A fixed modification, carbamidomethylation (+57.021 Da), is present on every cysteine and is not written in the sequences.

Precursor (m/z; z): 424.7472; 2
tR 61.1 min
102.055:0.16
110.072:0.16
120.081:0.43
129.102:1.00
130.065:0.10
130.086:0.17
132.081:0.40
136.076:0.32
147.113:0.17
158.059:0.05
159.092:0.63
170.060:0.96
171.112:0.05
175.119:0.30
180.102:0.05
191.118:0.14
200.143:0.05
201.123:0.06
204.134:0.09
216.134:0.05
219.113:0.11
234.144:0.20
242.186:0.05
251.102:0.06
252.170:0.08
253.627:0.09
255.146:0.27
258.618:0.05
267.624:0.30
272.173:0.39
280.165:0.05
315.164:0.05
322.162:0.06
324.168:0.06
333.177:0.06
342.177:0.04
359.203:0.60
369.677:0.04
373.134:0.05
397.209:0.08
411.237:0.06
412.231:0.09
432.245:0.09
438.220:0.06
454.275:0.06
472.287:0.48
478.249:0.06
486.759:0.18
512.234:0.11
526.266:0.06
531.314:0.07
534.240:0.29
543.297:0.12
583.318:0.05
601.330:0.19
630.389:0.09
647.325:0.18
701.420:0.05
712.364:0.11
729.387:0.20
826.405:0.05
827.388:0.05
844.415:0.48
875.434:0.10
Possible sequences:
1) FAVVVEGK - fairly confident
Intensity explained: 23%
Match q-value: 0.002
From protein: Striated muscle-specific serine/threonine-protein kinase (Speg, Q62407)
Residues the ladder does not order: none
Assignments: 129.10 (y1-H2O) | 120.08 (imm(F)) | 147.11 (y1) | 130.09 (y1-NH3) | 102.06 (imm(E)) | 191.12 (a2) | 219.11 (b2) | 204.13 (y2) | 432.25 (y4) | 531.31 (y5) | 333.18 (y3) | 701.42 (y7) | 315.16 (y3-H2O)

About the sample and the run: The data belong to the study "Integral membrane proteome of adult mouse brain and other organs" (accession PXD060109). The origin of the sample is Mus musculus. Enzyme used for proteolysis: trypsin.